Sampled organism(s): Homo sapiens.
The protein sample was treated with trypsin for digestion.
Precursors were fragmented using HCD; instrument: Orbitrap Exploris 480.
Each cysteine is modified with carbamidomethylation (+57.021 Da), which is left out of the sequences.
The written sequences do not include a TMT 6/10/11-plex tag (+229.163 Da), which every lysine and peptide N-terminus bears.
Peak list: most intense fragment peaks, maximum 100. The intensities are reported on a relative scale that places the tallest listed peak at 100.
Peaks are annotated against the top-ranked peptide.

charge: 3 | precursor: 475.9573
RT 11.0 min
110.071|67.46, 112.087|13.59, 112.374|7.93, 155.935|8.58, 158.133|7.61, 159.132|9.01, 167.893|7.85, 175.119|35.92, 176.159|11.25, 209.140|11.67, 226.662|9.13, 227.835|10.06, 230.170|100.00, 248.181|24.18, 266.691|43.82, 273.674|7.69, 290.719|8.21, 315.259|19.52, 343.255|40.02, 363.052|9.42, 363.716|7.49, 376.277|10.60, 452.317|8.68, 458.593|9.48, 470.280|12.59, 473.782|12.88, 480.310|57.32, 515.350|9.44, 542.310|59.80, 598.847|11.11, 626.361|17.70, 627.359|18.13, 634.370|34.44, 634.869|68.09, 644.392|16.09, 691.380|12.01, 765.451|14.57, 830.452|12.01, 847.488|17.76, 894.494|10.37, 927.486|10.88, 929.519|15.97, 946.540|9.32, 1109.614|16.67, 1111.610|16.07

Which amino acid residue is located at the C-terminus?
Arginine (R)

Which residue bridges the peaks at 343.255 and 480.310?
Measured gap 137.055 versus residue mass 137.059: a match to histidine (H).

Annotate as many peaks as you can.
- y(1), 175.119
- y(2)^2, 266.691
- y(5), 847.488
- y(6), 946.540
- y(6)^2, 473.782
- y(7)^2, 542.310
- b(1), 343.255
- b(2), 480.310
- b(5), 765.451
- b(6), 894.494
- y(2)-NH3, 515.350
- y(3)-NH3, 644.392
- y(5)-NH3, 830.452
- y(6)-NH3, 929.519
- a(1), 315.259
- a(2), 452.317
- prec-NH3^3, 470.280
- immonium H, 110.071
- immonium R-NH3, 112.087
- whole tag, 230.170

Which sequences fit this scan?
{"IHVGEEKR": "98%"}

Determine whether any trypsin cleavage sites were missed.
missed=1; after K7.

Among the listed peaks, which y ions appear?
y1, y2, y5, y6 and y7.

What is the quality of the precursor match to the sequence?
A theoretical m/z of 475.9575 puts the error at -0.3 ppm.